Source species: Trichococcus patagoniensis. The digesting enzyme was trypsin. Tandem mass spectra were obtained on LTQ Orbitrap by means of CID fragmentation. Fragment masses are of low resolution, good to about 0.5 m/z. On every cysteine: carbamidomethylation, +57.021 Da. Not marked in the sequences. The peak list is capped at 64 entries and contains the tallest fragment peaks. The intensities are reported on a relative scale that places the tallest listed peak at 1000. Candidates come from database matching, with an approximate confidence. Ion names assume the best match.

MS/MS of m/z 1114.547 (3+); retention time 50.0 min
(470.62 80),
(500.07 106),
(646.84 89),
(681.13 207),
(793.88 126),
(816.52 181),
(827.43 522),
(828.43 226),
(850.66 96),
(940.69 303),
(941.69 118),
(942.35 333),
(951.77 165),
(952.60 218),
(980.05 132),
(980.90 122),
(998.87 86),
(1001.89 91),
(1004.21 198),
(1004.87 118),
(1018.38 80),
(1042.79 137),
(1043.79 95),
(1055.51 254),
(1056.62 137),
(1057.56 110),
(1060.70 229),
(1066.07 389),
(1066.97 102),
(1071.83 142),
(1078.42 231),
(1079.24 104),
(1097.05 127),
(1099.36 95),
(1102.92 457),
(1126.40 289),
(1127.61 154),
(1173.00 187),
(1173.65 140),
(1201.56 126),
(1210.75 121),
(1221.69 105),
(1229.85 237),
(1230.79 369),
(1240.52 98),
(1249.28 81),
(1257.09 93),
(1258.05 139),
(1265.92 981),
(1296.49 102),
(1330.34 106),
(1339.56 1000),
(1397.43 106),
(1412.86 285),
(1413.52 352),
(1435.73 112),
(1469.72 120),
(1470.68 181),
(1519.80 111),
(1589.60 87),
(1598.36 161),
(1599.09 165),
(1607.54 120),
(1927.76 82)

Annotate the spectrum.
827.43  y7
940.69  y8
470.62  y8++
1055.51  y9
1126.40  y10
1296.49  y12
816.52  y15++
1001.89  y18++
1173.00  y21++
1265.92  y23++
1339.56  y24++
1412.86  y25++
942.35  y25+++
1470.68  y26++
1004.21  y27+++
1071.83  y29+++
1201.56  b22++
1258.05  b23++
1598.36  b29++
1330.34  y24-H2O++
500.07  b5-H2O
1078.42  b10-H2O
1042.79  y28+++ or b19-H2O++
1066.07  y19++ or b29+++
1221.69  y11-H2O or y22-NH3++
828.43  y7 13C
941.69  y8 13C
1056.62  y9 13C
1079.24  b10-H2O 13C

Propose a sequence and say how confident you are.
ESDADFFANVDEVRDYATGIADLPKENVIK (confidence 0.99)

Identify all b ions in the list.
b22, b23 and b29.